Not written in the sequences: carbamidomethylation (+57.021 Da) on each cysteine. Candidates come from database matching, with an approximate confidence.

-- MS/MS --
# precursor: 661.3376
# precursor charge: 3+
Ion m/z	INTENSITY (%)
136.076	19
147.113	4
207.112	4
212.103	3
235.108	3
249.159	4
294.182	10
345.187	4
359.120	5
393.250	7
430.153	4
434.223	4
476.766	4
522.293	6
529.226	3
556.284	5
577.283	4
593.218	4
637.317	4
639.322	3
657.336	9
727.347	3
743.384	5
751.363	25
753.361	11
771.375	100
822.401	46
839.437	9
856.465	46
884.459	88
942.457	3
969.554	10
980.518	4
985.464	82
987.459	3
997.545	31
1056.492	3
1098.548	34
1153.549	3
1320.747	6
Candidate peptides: {"TSRPNTNILYANDEVFK": "99%"}
Formula: C87H136N24O29
Precursor mass error: +0.2 ppm
Intensity explained: 91%
Bonds covered: 13 of 16
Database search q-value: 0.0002
From protein: transketolase (LOC113499721, A0A7E5W6G7)
Position in protein: 472-488
Taxon: Trichoplusia ni
Observed mass: 1980.991 Da
Order not fixed by the main ion series: T1-R3, P4-N5
Interpreted peaks: immonium Y at 136.076, y1 at 147.113, internal-YA-CO at 207.112, internal-PN at 212.103, internal-YA at 235.108, y2 at 294.182, b3 at 345.187, internal-NDE at 359.120, y3 at 393.250, b8-NH3^2+ at 434.223, y4 at 522.293, b5 at 556.284, y5 at 637.317, b6-H2O at 639.322, b6 at 657.336, a7 at 743.384, y6 at 751.363, b7-H2O at 753.361, b7 at 771.375, y7 at 822.401, a8 at 856.465, b8 at 884.459, a9 at 969.554, b9-NH3 at 980.518, y8 at 985.464, b9 at 997.545, y9 at 1098.548

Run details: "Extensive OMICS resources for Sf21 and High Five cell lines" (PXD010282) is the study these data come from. Species in the dataset: Spodoptera frugiperda and Trichoplusia ni. Experimental condition: strain: High Five; material: cells; extract: tryptic peptides, high pH reversed-phase prefractionated; method: MaxQuant Andromeda peak list, HCD FTMS. Proteins were proteolysed with trypsin. Note that fragments of known charge are reported as if singly charged.